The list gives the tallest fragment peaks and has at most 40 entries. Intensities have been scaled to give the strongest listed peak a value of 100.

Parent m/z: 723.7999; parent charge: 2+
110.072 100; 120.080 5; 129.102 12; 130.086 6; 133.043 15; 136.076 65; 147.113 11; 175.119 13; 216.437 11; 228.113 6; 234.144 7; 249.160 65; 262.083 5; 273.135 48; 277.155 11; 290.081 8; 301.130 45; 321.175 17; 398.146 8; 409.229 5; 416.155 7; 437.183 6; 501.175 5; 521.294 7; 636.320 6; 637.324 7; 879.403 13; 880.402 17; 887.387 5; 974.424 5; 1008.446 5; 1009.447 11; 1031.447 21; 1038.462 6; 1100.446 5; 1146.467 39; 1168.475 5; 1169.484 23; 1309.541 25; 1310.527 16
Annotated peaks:
y1: 175.119
y7: 887.387
y8: 974.424
y9: 1031.447
y10: 1146.467
y11: 1309.541
b2: 301.130
b3: 416.155
b3-H2O: 398.146
a2: 273.135
Imm-H: 110.072
Imm-F: 120.080
Imm-Y: 136.076
Call: HYDGSYS[+27.9949]TFGER (50%); else HYDGSYST[+27.9949]FGER (30%)
The site of the modification is ambiguous.
Precursor neutral mass: 1445.585 Da

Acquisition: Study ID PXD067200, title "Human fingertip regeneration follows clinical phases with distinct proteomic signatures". The sample was taken from Homo sapiens. Sample details: material: wound fluid; clinical group: fingertip amputation wound; treatment: silicone finger cap. The proteins had been digested by trypsin. Mass spectrometer: Q Exactive HF.